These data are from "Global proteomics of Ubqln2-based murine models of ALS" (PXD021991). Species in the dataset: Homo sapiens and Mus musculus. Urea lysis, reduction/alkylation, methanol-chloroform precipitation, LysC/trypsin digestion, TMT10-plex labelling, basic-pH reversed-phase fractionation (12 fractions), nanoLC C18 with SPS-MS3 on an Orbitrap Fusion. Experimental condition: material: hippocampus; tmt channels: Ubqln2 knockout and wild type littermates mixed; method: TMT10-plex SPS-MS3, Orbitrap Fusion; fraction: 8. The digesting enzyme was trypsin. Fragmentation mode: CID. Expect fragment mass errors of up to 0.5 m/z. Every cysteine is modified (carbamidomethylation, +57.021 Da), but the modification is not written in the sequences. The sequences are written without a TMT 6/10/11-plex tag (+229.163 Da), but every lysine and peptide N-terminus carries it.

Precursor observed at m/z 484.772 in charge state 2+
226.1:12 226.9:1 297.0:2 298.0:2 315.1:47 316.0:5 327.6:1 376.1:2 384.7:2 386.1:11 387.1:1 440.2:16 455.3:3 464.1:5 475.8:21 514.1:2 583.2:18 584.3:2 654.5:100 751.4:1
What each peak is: 654.5 b5 | 315.1 y3 | 475.8 precursor-H2O++ | 583.2 b4 | 386.1 y4 | 455.3 b3 | 584.3 b4 isotope | 298.0 y3-NH3 | 387.1 y4 isotope | 751.4 b6
Interpretation: GPAQAPQA - very high, 99%
Mods: only the fixed ones; Elemental formula: C39[13C]4H70N11[15N]O13; Calculated mass: 967.5290 Da; Cleavages seen: 4 of 7; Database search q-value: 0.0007; Organism: Mus musculus; Residues whose order the peaks leave open: G1-A3, Q7-A8